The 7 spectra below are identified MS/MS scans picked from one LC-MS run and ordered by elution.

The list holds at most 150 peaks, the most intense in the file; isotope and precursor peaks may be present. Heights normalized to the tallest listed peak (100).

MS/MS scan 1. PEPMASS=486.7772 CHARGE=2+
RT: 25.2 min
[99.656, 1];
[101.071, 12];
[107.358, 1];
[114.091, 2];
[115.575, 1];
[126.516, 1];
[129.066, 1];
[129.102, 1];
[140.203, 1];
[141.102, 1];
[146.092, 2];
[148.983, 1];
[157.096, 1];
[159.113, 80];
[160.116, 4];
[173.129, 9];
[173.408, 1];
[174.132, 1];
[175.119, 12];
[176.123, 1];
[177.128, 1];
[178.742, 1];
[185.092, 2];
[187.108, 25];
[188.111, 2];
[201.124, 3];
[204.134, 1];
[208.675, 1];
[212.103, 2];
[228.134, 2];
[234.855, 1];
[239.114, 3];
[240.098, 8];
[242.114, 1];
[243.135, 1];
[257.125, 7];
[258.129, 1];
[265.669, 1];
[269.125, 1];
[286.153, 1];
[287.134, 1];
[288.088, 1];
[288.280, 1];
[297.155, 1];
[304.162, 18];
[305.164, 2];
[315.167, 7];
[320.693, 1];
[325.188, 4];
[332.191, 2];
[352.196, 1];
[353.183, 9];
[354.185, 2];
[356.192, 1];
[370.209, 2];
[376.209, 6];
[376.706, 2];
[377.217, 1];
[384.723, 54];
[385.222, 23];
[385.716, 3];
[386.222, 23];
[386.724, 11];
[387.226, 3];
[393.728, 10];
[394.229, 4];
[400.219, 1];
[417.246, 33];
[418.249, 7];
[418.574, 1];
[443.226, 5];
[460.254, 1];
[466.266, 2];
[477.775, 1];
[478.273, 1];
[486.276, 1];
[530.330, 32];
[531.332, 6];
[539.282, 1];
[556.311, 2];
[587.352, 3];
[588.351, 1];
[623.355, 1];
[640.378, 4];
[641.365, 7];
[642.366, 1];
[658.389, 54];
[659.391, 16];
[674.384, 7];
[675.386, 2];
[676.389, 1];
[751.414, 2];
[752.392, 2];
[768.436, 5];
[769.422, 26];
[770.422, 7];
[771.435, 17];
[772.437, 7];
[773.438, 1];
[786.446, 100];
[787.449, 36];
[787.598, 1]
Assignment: SVQQILQ(deam)R, 0.99
Elemental formula: C41H73N13O14
Precursor mass error: -0.2 ppm
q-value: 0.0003
Protein: ATP synthase subunit beta (atpD1, A0A0D8FYN2)
Labelled peaks: y1 (175.119); y2 (304.162); y3 (417.246); y4 (530.330); y4^2+ (265.669); y5 (658.389); y6 (786.446); y6^2+ (393.728); b2 (187.108); b3 (315.167); b4 (443.226); b5 (556.311); y2-H2O (286.153); y2-NH3 (287.134); y3-NH3 (400.219); y5-NH3 (641.365); y6-NH3 (769.422); b3-H2O (297.155); b5-NH3 (539.282); a2 (159.113); precursor-H2O^2+ (477.775); int. VQ (228.134); int. LQ(deam) (243.135); int. QQ (257.125); int. VQQ (356.192); int. QQI (370.209); imm(Q) (101.071); a2 isotope (160.116); y1 isotope (176.123); b2 isotope (188.111); int. QQ isotope (258.129); y2 isotope (305.164); y6^2+ isotope (394.229); y3 isotope (418.249); precursor-H2O^2+ isotope (478.273); y4 isotope (531.332); y5-NH3 isotope (642.366); y5 isotope (659.391); y6-NH3 isotope (770.422); y6 isotope (787.449)

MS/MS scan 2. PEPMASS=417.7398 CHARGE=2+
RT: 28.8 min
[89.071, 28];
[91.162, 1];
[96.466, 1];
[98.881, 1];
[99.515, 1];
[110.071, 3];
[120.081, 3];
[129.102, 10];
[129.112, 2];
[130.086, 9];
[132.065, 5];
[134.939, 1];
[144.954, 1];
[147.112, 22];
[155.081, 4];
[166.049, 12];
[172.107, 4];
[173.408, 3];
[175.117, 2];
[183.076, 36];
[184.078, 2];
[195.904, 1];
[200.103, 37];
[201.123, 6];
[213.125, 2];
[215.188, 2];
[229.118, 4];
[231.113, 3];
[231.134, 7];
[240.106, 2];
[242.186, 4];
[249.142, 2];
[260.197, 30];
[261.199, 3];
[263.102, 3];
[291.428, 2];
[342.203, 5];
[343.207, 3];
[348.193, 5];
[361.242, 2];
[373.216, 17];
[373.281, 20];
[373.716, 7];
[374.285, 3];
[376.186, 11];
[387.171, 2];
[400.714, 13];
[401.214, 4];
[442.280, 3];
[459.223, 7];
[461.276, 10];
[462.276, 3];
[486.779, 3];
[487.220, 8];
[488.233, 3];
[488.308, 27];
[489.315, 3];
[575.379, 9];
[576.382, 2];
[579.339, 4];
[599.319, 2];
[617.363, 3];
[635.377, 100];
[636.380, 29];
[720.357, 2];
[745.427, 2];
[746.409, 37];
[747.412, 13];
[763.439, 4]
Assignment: AQFN(deam)LLK, 0.99
Elemental formula: C39H63N9O11
Precursor mass error: +0.4 ppm
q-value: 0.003
Protein: T4-like virus tail tube protein gp19 (FEAC_09130, A0A0D8FVS7)
Labelled peaks: y1 (147.112); y2 (260.197); y3 (373.281); y4 (488.308); y5 (635.377); y6 (763.439); b2 (200.103); y1-H2O (129.102); y1-NH3 (130.086); y2-H2O (242.186); y6-NH3 (746.409); b2-NH3 (183.076); a2 (172.107); int. N(deam)L-CO (201.123); int. N(deam)L (229.118); int. FN(deam) (263.102); int. N(deam)LL (342.203); int. FN(deam)L (376.186); imm(F) (120.081); b2-NH3 isotope (184.078); y2 isotope (261.199); y3 isotope (374.285); y4 isotope (489.315); y5 isotope (636.380); y6-NH3 isotope (747.412)

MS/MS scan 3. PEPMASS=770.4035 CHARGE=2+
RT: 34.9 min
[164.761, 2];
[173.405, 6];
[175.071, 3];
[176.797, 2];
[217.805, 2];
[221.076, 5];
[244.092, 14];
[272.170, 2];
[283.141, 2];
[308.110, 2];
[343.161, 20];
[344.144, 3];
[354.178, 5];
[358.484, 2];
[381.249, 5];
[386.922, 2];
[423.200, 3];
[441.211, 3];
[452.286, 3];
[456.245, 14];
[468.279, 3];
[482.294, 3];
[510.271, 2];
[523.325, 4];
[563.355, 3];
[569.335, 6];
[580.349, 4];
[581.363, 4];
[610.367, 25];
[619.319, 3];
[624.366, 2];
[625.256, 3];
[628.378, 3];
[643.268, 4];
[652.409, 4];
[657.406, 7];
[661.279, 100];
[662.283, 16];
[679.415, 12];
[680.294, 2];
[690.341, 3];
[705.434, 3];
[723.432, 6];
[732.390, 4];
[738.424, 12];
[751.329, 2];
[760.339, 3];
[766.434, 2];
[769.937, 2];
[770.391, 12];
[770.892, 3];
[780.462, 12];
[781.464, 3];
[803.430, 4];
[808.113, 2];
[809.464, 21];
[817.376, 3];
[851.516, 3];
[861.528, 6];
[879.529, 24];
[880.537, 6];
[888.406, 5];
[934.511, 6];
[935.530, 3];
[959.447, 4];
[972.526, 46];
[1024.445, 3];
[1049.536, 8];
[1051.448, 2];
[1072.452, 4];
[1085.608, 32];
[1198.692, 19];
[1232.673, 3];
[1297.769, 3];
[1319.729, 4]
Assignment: VTPGLIAAGVPGAGASSD, 0.90
Elemental formula: C66H110N18O24
Precursor mass error: -1.0 ppm
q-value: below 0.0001
Protein: FtsX-like permease family protein (FEAC_14960, A0A0D8FUV1)
Labelled peaks: y2 (221.076); y3 (308.110); y8 (661.279); y9 (760.339); y10 (817.376); y11 (888.406); y12 (959.447); b5 (468.279); b6 (581.363); b7 (652.409); b8 (723.432); b9 (780.462); b10 (879.529); b16 (1319.729); y8-H2O (643.268); b6-H2O (563.355); b8-H2O (705.434); b10-H2O (861.528); int. PGAG (283.141); int. PGAGA (354.178); int. PGLI (381.249); int. PGAGAS (441.211); int. PGLIA (452.286); int. PGLIAA (523.325); y8 isotope (662.283); b9 isotope (781.464); b10 isotope (880.537)

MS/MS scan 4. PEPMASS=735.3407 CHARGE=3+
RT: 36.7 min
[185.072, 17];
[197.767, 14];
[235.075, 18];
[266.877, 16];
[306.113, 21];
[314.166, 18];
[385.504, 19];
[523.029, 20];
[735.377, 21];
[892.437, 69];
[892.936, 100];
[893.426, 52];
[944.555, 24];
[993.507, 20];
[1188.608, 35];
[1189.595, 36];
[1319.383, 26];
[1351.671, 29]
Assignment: SM(ox)ANPTFSYGPNSFFQHVR as its M+1 isotope, 0.90
Elemental formula: C99H139N27O29S
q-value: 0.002
Protein: 2-phospho-L-lactate guanylyltransferase (cofC, A0A0D8FYK8)
Labelled peaks: y10 (1188.608); y11 (1351.671); y15^2+ (892.437); b2 (235.075); b3 (306.113); y15^2+ isotope (892.936)

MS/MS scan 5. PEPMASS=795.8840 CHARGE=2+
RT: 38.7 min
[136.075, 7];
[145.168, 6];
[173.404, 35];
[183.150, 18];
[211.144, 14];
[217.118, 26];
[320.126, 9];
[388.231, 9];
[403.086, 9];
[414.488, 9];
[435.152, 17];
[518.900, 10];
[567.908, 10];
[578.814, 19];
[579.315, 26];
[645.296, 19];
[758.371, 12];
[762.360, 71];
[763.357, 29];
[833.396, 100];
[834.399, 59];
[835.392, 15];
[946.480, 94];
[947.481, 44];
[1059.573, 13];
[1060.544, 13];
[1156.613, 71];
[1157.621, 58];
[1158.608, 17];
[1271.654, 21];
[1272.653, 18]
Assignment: N(deam)GFDPIIAGC(cam)EALGR, 0.90
Elemental formula: C68H107N19O23S
Precursor mass error: +1.7 ppm
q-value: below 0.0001
Protein: Glutamine synthetase (glnII, A0A0D8FUH5)
Labelled peaks: y7 (762.360); y8 (833.396); y9 (946.480); y10 (1059.573); y11 (1156.613); y11^2+ (578.814); y12 (1271.654); b3 (320.126); b4 (435.152); b6 (645.296); b7 (758.371); int. PI-CO (183.150); int. PI (211.144); y11^2+ isotope (579.315); y7 isotope (763.357); y8 isotope (834.399); y9 isotope (947.481); y11 isotope (1157.621); y12 isotope (1272.653)

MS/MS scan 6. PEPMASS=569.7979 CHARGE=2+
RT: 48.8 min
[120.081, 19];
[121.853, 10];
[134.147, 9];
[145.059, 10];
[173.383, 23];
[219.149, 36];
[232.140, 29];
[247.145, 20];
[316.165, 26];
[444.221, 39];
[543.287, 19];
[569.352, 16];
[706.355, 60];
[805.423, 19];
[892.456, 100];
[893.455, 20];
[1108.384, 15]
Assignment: VFSVYVPN(deam)GR, 0.98
Elemental formula: C53H79N13O15
Precursor mass error: -0.5 ppm
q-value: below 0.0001
Protein: Exodeoxyribonuclease III (xthA, A0A0D8FS58)
Labelled peaks: y2 (232.140); y4 (444.221); y5 (543.287); y6 (706.355); y7 (805.423); y8 (892.456); b2 (247.145); b3-H2O (316.165); a2 (219.149); imm(F) (120.081); y8 isotope (893.455)

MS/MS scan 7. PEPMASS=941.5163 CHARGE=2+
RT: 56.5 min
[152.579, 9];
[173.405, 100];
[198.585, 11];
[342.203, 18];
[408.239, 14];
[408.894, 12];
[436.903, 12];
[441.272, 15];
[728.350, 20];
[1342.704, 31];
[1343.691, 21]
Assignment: DLLVVPLAGYLPAWFAH, 0.90
Elemental formula: C94H136N20O21
Precursor mass error: -0.4 ppm
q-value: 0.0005
Protein: DUF962 domain-containing protein (FEAC_11870, A0A0D8FVB2)
Labelled peaks: y6 (728.350); y12 (1342.704); b3 (342.203); b4 (441.272)

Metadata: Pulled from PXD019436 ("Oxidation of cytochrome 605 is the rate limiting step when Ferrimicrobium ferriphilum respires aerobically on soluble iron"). The sample was taken from Ferrimicrobium acidiphilum DSM 19497. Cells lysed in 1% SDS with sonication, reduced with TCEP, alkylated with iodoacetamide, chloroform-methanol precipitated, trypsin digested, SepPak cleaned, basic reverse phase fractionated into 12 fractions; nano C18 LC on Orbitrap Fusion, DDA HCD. Sample details: strain: DSM 19497; material: cells. Proteins were digested with trypsin. The fragmentation method was HCD, and the measurements were made on Orbitrap Fusion.